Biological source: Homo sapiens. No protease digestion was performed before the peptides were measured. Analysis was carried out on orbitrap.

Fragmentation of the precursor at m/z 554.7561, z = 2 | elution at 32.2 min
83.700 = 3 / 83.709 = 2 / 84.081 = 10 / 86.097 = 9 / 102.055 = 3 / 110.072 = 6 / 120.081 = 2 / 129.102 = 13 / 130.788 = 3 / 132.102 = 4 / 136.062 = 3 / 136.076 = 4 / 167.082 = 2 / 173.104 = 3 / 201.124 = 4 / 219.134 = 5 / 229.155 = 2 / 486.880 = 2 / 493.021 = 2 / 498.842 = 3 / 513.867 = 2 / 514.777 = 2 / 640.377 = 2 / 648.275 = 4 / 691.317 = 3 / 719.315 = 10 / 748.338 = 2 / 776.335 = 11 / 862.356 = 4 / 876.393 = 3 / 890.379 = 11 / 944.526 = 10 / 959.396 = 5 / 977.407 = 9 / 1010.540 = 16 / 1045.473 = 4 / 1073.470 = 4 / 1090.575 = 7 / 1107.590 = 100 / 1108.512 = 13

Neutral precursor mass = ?
Result 1107.498 Da; calc: (m/z − 1.00728) × 2.

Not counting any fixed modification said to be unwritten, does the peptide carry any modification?
No, nothing to report.

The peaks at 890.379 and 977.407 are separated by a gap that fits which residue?
For a gap of 87.028, the match is serine (S), with residue mass 87.032.

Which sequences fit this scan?
MRDSTGAGNSL
Reliability: 0.99

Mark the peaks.
mz,ion
1108.512,p
776.335,b8
890.379,b9
719.315,b7
86.097,imm. L/I
977.407,b10
219.134,y2
959.396,b10-18
132.102,y1
201.124,y2-18
648.275,b6
691.317,a7
748.338,a8

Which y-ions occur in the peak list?
y1 and y2.

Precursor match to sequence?
Calculation gives m/z 554.7562, hence an error of -0.2 ppm.

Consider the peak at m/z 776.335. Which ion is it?
m/z 776.335: b8, the first 8 residues (MRDSTGAG), charge 1+.